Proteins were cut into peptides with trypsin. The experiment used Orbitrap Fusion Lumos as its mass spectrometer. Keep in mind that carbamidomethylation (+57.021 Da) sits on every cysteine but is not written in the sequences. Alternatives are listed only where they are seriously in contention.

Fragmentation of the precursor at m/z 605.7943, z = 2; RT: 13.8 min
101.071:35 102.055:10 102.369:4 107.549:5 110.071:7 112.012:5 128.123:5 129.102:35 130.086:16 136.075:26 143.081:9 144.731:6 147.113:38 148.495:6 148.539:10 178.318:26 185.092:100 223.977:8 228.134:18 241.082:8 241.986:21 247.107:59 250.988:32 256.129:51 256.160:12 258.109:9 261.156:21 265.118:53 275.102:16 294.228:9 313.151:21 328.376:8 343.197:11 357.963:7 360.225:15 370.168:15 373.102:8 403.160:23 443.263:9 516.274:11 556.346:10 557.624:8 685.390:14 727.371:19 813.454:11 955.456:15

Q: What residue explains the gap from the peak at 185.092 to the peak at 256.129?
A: Gap of 71.037 observed, consistent with residue mass 71.037 for alanine (A).

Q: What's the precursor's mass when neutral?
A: Computed: 1209.574 Da. Method: (m/z − 1.00728) × 2.

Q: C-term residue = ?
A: Residue: lysine (K).

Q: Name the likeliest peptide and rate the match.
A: (ac)-AAAGGGGPGGPGTGGK
Confidence: near certain
Other possibilities: n/a

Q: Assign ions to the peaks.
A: 147.113 = y1; 261.156 = y3; 516.274 = y6; 727.371 = y9; 955.456 = y13; 185.092 = b2; 256.129 = b3; 313.151 = b4; 370.168 = b5; 129.102 = y1-H2O; 130.086 = y1-NH3; 228.134 = a3